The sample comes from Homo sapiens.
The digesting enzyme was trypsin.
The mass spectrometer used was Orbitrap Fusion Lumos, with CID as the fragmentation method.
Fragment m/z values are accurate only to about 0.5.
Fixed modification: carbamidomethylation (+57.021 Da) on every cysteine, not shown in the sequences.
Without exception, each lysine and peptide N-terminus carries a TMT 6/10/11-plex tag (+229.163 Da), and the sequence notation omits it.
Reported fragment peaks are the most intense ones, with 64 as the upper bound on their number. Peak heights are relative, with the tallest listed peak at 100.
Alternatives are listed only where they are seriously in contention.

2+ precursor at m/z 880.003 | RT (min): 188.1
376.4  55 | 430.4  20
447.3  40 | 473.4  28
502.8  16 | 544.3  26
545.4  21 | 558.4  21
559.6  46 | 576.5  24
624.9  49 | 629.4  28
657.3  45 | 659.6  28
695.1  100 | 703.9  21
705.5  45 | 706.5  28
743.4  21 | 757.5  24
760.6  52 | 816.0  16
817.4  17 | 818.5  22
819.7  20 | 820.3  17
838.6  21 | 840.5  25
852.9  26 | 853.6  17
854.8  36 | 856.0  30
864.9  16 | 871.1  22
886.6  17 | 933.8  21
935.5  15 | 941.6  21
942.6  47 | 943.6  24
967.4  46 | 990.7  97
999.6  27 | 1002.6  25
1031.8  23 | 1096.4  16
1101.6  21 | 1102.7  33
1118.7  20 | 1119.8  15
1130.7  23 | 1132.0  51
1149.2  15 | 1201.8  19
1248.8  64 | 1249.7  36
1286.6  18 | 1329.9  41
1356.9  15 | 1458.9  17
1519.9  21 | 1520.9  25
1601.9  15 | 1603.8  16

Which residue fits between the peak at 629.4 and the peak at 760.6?
Difference 131.2, in line with methionine (M) (residue mass 131.0).

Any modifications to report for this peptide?
No, there is none to report.

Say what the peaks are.
- 430.4: b2+
- 558.4: b4+
- 629.4: b5+
- 757.5: y7+
- 760.6: b6+
- 871.1: precursor-H2O++
- 886.6: y8+
- 999.6: y9+
- 1002.6: b8+
- 1130.7: y10+
- 1201.8: y11+
- 1329.9: y13+
- 1458.9: y14+

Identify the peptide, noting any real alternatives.
AEGAAMLELVGSILR (firm)

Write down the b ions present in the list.
b2, b4, b5, b6 and b8.